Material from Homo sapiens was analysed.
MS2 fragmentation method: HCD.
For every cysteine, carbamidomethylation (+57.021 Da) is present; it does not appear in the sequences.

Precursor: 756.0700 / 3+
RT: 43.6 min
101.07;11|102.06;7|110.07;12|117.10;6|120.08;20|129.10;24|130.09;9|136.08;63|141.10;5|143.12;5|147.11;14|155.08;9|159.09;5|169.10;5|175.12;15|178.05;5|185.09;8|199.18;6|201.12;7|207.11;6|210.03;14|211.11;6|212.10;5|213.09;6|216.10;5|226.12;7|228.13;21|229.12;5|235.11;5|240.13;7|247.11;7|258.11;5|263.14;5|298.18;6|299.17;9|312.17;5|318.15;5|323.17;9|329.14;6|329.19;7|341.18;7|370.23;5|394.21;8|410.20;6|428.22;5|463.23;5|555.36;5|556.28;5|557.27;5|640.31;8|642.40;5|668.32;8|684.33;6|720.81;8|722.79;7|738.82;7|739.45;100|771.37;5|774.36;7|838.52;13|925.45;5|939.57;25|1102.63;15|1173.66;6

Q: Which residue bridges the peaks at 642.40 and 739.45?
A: Between the peaks lies a gap of 97.05, matching proline (P), for which the residue mass is 97.05.

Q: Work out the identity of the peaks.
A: y7 (739.45) | immonium Y (136.08) | y9 (939.57) | b2 (228.13) | y1 (175.12) | y10 (1102.63) | y8 (838.52) | immonium Q (101.07) | internal PGPA (323.17) | b3 (299.17) | internal PG (155.08) | internal PGPAA (394.21) | internal SP (185.09) | y3 (329.19) | internal PAA (240.13) | internal GPA (226.12) | internal TV (201.12) | immonium E (102.06) | b2-NH3 (211.11) | internal TVP (298.18) | b6 (684.33) | b4-H2O (410.20) | internal AY-CO (207.11) | y11 (1173.66) | internal QAE (329.14) | b9 (925.45) | y6 (642.40) | y3-NH3 (312.17) | b4 (428.22) | b7 (771.37) | internal PA (169.10) | internal PGPAAY (557.27) | internal QS (216.10) | y7^2 (370.23) | internal AY (235.11) | internal PA-CO (141.10) | b5 (556.28) | internal EQ (258.11) | y5 (555.36)

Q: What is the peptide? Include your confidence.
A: VQAEQQSPGPAAYTVPSLLGPR
Confidence in the match: fairly confident, 90%

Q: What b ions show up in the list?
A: b2, b3, b4, b5, b6, b7 and b9.

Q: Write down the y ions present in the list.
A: y1, y3, y5, y6, y7, y8, y9, y10 and y11.

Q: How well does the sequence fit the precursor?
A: The m/z should be 756.0657 in theory, so the error is +5.7 ppm.

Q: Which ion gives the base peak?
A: That's y7 at m/z 739.45, in other words the last 7 residues (PSLLGPR), charge 1+.